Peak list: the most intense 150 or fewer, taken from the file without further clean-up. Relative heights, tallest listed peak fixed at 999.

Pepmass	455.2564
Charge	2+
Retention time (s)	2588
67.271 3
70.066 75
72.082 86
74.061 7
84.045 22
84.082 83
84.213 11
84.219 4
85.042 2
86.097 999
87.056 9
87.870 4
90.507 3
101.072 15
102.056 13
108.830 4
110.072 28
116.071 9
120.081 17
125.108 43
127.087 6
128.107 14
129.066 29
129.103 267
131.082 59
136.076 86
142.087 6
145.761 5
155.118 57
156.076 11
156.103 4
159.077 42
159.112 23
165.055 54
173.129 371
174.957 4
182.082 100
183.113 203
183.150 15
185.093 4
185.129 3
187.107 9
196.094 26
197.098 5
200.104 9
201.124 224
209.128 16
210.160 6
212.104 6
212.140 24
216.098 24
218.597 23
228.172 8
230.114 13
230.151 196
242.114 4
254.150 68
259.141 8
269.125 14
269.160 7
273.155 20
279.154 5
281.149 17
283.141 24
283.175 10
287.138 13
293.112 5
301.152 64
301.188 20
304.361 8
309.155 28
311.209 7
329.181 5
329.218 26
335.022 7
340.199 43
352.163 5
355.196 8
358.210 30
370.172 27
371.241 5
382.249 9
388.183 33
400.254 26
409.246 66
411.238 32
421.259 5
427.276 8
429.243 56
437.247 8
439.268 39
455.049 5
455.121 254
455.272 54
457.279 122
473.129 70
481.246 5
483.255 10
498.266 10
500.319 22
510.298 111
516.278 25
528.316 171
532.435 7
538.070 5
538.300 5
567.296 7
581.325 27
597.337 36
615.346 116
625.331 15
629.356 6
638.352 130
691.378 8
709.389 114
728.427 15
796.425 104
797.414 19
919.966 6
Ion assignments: 72.082 Imm-V, 74.061 Imm-T, 84.082 Imm-K-NH3, 86.097 Imm-L/I, 101.072 internal AG-CO, 129.066 internal AG, 131.082 internal SA-CO, 136.076 Imm-Y, 159.077 internal SA, 173.129 a2, 182.082 y1, 183.113 b2-H2O, 200.104 internal AGA, 201.124 b2, 212.104 internal GAT-H2O, 212.140 internal TK-H2O, 216.098 internal SAG, 228.172 internal KV, 230.114 internal GAT, 230.151 internal TK, 254.150 b3-H2O, 281.149 y2, 287.138 internal SAGA, 301.152 internal AGAT, 301.188 a4, 311.209 internal TKV-H2O, 329.181 b4, 329.218 internal TKV, 355.196 y7^2, 358.210 internal GATK, 400.254 internal ATKV, 409.246 y3, 483.255 b6-H2O, 510.298 y4, 581.325 y5, 629.356 b7, 638.352 y6, 691.378 y7-H2O, 709.389 y7, 728.427 b8, 796.425 y8
Interpretation: LSAGATKVY (0.99)
Formula: C41H68N10O13
Monoisotopic mass: 908.4967 Da
Backbone bonds with an ion: 8 of 8
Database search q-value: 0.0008
From protein: Ribose-phosphate pyrophosphokinase 2 (PRPS2, P11908)
Species: Homo sapiens

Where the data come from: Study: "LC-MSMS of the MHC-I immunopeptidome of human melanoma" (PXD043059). Organism: Homo sapiens. The sample: extract: MHC class I immunoprecipitated peptides. These peptides were analyzed without prior protease digestion. Run on orbitrap.